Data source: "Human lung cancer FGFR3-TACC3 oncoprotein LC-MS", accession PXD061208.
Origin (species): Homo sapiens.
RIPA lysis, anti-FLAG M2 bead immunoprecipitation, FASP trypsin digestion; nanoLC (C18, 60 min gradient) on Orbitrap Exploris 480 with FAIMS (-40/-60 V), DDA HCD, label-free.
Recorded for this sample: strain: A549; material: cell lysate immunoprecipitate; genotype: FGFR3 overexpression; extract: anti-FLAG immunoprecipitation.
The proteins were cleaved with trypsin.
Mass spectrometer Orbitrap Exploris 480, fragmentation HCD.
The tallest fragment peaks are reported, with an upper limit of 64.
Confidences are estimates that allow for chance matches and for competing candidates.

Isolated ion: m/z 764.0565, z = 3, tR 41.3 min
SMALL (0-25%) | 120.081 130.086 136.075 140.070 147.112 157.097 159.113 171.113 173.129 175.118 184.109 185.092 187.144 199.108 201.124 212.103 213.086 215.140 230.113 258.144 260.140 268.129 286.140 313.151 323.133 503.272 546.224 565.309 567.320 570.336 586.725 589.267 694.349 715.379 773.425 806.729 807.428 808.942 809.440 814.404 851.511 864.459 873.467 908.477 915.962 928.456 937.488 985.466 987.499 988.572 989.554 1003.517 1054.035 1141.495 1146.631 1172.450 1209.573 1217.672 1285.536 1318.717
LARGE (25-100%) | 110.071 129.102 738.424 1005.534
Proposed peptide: SPTMEQAVQTASAHLPAPAAVGR 99%
Mods: none | Calculated mass: 2289.1536 Da | Precursor mass error: -2.6 ppm | Cleavages seen: 14 of 22 | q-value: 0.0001 | Observed mass: 2289.148 Da | Stretches of unproven order: S1-P2, V8-Q9, S12-A13, P16-A17, P18-G22
Peaks accounted for: 110.071 imm(H), 157.097 a2, 175.118 y1, 185.092 b2, 212.103 internal-ASA-H2O, 230.113 internal-ASA, 258.144 a3, 268.129 b3-H2O, 286.140 b3, 546.224 b5, 565.309 y12-NH3 2+, 570.336 y6, 715.379 y15-NH3 2+, 738.424 y8, 773.425 y16 2+, 808.942 y17 2+, 809.440 y17 2+ iso1, 851.511 y9, 864.459 y18-NH3 2+, 937.488 y19 2+, 988.572 y10, 1146.631 y12, 1217.672 y13, 1318.717 y14